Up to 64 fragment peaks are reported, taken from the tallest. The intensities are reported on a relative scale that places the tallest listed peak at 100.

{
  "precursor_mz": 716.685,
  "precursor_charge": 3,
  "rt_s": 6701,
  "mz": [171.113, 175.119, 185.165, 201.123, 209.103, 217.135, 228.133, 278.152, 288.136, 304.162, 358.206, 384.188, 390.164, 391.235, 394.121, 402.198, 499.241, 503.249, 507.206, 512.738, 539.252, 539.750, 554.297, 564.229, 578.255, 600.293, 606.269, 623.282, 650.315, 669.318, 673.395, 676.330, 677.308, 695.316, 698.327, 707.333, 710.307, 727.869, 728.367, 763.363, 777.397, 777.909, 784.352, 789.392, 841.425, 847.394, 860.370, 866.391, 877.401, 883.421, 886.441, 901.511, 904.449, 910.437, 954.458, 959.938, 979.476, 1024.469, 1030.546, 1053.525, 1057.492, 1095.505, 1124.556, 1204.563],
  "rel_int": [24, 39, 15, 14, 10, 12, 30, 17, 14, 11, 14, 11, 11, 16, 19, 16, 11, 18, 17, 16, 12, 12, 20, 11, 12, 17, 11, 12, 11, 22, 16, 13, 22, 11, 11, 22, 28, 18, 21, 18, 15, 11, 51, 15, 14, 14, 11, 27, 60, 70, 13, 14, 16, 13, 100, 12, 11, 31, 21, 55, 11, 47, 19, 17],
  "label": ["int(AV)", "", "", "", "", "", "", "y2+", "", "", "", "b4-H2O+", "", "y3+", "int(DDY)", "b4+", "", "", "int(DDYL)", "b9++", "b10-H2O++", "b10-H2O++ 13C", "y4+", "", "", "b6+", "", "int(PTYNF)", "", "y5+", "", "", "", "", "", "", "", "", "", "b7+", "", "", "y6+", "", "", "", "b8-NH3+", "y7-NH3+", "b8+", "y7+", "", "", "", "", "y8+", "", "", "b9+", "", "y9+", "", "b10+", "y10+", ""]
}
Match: KDGTPTYNFAVAVDDYLMK - high
Matched intensity: 54%
Bonds covered: 13 of 18
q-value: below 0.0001
Residues whose order the peaks leave open: K1-T4, P5-T6, M18-K19

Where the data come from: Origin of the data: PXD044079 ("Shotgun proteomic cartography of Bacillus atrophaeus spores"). The sample material stems from Bacillus atrophaeus ATCC 9372. Experimental condition: strain: ATCC 9372; material: spores; extract: SDS-PAGE single band, trypsin digest. The proteins had been digested by trypsin. The spectra were recorded on Q Exactive HF.